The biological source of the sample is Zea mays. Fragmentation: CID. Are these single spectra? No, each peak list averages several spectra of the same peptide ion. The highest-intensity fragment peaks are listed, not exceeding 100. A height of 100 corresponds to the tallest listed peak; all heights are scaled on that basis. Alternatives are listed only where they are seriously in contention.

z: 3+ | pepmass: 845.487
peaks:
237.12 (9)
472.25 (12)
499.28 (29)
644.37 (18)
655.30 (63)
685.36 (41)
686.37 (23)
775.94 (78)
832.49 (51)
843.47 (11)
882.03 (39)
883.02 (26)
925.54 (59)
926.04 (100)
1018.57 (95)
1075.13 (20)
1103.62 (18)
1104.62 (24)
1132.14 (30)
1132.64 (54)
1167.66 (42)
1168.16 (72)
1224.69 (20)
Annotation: 644.37 y6 | 1224.69 y12 | 775.94 y15++ | 832.49 y16++ | 882.03 y17++ | 925.54 y18++ | 1018.57 y19++ | 1075.13 y20++ | 1103.62 y21++ | 1132.14 y22++ | 1167.66 y23++ | 499.28 b6 | 685.36 b7 | 686.37 b7 M+1 | 926.04 y18++ M+1 | 1132.64 y22++ M+1 | 1168.16 y23++ M+1
Top candidate: SLAGGLWSVLGLRPGDVVLVVSPSR - probable
Modifications: none; Molecular formula: C115H192N32O32; Calculated mass: 2533.4380 Da